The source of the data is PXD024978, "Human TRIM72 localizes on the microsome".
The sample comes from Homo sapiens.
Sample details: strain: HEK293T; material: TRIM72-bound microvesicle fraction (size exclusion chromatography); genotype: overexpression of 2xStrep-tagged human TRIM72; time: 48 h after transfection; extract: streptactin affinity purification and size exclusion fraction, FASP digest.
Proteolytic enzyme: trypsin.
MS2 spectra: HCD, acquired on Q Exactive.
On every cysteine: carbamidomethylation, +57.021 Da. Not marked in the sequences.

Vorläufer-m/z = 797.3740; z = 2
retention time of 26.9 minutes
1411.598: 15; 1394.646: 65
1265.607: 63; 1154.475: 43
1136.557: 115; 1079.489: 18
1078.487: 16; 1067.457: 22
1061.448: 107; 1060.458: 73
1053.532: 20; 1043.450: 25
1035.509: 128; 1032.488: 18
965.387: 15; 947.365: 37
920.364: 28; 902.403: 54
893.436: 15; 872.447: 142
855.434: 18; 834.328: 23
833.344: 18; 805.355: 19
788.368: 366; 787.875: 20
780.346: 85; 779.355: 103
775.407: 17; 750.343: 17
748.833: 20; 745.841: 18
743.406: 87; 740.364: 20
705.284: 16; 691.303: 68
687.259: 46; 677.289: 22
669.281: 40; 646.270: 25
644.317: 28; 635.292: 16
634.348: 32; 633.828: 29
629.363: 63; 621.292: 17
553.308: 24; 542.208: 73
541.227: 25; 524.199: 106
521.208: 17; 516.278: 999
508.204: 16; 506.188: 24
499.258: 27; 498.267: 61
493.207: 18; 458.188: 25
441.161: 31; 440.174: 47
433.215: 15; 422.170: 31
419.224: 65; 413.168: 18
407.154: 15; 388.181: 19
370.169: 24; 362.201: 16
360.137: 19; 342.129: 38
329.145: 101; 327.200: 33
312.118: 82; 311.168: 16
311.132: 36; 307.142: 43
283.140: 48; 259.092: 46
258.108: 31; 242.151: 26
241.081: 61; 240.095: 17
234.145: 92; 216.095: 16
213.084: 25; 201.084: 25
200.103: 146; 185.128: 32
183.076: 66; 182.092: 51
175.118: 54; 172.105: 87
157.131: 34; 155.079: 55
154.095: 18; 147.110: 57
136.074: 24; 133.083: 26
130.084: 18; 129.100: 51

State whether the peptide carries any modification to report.
Negative.

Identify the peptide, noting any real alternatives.
QAEETYENIPGQSK
Match confidence: 0.99

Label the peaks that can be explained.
{"y1-NH3": 130.084, "imm(Y)": 136.074, "y1": 147.110, "a2": 172.105, "b2-H2O": 182.092, "b2-NH3": 183.076, "b2": 200.103, "y2": 234.145, "internal EE-H2O": 241.081, "internal EE": 259.092, "internal PGQ": 283.140, "b3-H2O": 311.132, "b3-NH3": 312.118, "b3": 329.145, "internal EET-H2O": 342.129, "internal EET": 360.137, "y3": 362.201, "internal PGQS": 370.169, "internal YEN": 407.154, "y4": 419.224, "b4-H2O": 440.174, "b4-NH3": 441.161, "b4": 458.188, "y5-H2O": 498.267, "internal TYEN": 508.204, "y5": 516.278, "b5-H2O": 541.227, "b5-NH3": 542.208, "y6": 629.363, "y7": 743.406, "prec-H2O++": 788.368, "y8": 872.447, "b8-H2O": 947.365, "b8": 965.387, "y9": 1035.509, "b9-H2O": 1060.458, "b9-NH3": 1061.448, "y10": 1136.557, "y11": 1265.607, "y12": 1394.646}
Further peaks fit a co-eluting peptide: AIEQSFDQDESGNR (2+, m/z 798.35): y1 175.118, b2 185.128, y4 433.215, y6 677.289, y8 920.364, y10 1154.475